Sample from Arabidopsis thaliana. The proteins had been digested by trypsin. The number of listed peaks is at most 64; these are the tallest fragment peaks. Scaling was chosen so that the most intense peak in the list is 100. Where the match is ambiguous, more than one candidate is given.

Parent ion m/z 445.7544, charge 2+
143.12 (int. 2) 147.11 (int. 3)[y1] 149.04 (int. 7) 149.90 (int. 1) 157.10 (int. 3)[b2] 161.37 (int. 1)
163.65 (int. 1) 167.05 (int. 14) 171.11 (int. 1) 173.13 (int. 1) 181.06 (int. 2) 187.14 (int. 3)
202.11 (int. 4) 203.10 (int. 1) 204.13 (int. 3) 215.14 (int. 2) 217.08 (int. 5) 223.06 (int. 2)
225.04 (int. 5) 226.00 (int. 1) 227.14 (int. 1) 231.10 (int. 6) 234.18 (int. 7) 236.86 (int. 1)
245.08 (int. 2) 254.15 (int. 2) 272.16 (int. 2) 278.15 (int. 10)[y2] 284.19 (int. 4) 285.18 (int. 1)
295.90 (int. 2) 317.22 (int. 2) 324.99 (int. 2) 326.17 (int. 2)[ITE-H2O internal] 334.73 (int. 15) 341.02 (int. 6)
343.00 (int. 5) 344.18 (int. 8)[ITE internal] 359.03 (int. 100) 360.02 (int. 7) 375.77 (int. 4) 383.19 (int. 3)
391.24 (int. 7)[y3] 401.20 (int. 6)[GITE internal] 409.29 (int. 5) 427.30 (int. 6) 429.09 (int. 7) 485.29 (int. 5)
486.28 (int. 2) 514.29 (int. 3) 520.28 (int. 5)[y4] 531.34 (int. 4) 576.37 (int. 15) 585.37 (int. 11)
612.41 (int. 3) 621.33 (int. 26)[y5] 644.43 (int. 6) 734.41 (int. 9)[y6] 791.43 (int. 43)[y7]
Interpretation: VGITEIMK
Posterior probability: 99%
Mods: none
Calculated mass: 889.4943 Da
Precursor error: -0.0 ppm
Bonds covered: 7 of 7
Measured neutral mass: 889.494 Da
Order not shown by the fragments: none